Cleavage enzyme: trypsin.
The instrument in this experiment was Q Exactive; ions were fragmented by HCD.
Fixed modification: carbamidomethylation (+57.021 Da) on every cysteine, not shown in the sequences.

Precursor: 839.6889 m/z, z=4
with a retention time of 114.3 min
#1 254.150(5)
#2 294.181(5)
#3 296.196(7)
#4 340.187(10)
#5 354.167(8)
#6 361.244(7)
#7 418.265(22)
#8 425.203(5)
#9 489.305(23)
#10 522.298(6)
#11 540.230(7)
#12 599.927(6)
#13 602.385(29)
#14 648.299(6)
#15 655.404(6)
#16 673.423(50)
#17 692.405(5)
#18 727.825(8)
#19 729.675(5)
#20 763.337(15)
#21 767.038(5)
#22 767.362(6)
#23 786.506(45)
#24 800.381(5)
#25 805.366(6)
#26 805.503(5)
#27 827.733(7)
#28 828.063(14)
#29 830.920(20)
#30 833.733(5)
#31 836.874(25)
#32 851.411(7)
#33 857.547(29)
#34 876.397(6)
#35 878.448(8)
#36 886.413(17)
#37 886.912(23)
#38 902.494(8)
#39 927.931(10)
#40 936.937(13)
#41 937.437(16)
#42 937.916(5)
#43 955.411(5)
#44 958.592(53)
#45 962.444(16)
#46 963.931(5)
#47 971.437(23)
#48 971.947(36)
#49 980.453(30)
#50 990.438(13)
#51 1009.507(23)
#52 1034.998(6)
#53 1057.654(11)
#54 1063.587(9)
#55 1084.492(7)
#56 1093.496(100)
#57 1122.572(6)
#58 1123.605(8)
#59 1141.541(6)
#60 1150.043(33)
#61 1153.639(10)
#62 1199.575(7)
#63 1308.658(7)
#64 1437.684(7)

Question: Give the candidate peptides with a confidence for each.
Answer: NFTGRNDANPETHAFVTSPEIVTALAIAGTLK
Assignment confidence: very strong

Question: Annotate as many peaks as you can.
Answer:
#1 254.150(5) [?]
#2 294.181(5) [?]
#3 296.196(7) [?]
#4 340.187(10) [int. PEI]
#5 354.167(8) [?]
#6 361.244(7) [y3+]
#7 418.265(22) [y4+]
#8 425.203(5) [?]
#9 489.305(23) [y5+]
#10 522.298(6) [?]
#11 540.230(7) [?]
#12 599.927(6) [?]
#13 602.385(29) [y6+]
#14 648.299(6) [?]
#15 655.404(6) [y7-H2O+]
#16 673.423(50) [y7+]
#17 692.405(5) [?]
#18 727.825(8) [b13++]
#19 729.675(5) [?]
#20 763.337(15) [b14++]
#21 767.038(5) [b21+++]
#22 767.362(6) [?]
#23 786.506(45) [y8+]
#24 800.381(5) [?]
#25 805.366(6) [b7+]
#26 805.503(5) [?]
#27 827.733(7) [?]
#28 828.063(14) [?]
#29 830.920(20) [?]
#30 833.733(5) [b23+++]
#31 836.874(25) [b15++]
#32 851.411(7) [?]
#33 857.547(29) [y9+]
#34 876.397(6) [b8+]
#35 878.448(8) [?]
#36 886.413(17) [b16++]
#37 886.912(23) [b16++ iso1]
#38 902.494(8) [?]
#39 927.931(10) [b17-H2O++]
#40 936.937(13) [b17++]
#41 937.437(16) [b17++ iso1]
#42 937.916(5) [?]
#43 955.411(5) [?]
#44 958.592(53) [y10+]
#45 962.444(16) [a9+]
#46 963.931(5) [?]
#47 971.437(23) [b18-H2O++]
#48 971.947(36) [b18-NH3++]
#49 980.453(30) [b18++]
#50 990.438(13) [b9+]
#51 1009.507(23) [?]
#52 1034.998(6) [?]
#53 1057.654(11) [y11+]
#54 1063.587(9) [?]
#55 1084.492(7) [b20-H2O++]
#56 1093.496(100) [b20++]
#57 1122.572(6) [?]
#58 1123.605(8) [?]
#59 1141.541(6) [b21-NH3++]
#60 1150.043(33) [b21++]
#61 1153.639(10) [?]
#62 1199.575(7) [b22++]
#63 1308.658(7) [?]
#64 1437.684(7) [?]

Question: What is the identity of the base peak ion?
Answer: m/z: 1093.496 | Ion: b20++ | Description: the first 20 residues (NFTGRNDANPETHAFVTSPE), charge 2+

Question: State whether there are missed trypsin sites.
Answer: The count is 1, after R5.